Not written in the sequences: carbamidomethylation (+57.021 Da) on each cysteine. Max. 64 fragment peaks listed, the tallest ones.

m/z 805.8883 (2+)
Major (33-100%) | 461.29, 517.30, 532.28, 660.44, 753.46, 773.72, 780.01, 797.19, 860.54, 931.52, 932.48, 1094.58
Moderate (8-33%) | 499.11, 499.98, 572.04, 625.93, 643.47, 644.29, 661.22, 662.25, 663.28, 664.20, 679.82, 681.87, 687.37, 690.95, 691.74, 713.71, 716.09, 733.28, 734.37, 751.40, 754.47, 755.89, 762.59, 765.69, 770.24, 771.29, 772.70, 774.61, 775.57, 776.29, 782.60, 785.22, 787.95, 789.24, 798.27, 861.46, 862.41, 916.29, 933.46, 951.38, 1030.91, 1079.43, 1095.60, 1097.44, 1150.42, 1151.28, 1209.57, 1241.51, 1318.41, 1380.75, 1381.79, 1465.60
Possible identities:
- TEGNDYASIQASVQK: 99%
Theoretical neutral mass: 1609.7584 Da; Precursor error: +2.3 ppm; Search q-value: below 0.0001
Assignments: [(797.19, "precursor-H2O²⁺"), (860.54, "y8"), (931.52, "y9"), (660.44, "y6"), (461.29, "y4"), (1094.58, "y10"), (517.30, "b5"), (932.48, "y9 iso1"), (532.28, "y5"), (773.72, "y7"), (861.46, "y8 iso1"), (1209.57, "y11"), (1095.60, "y10 iso1"), (663.28, "b6-NH3"), (690.95, "y13²⁺"), (751.40, "b7"), (499.11, "b5-H2O"), (734.37, "b7-NH3"), (1380.75, "y13"), (774.61, "y7 iso1"), (1150.42, "b11"), (643.47, "y6-NH3"), (951.38, "b9"), (1381.79, "y13 iso1"), (733.28, "b7-H2O"), (1151.28, "b11 iso1"), (664.20, "b6-NH3 iso1"), (1079.43, "b10")]

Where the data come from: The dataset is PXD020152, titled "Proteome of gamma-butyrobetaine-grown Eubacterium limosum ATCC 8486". The specimen is from Eubacterium limosum. Conditions of this sample: strain: ATCC 8486; genome: CP019962.1; material: cells; treatment: gamma-butyrobetaine as growth substrate; dose: 50 mM; medium: defined anaerobic low salt medium. Enzyme used for proteolysis: trypsin. Tandem mass spectra were obtained on Orbitrap Fusion. Fragments were measured at unit resolution, so match them within 0.5 m/z.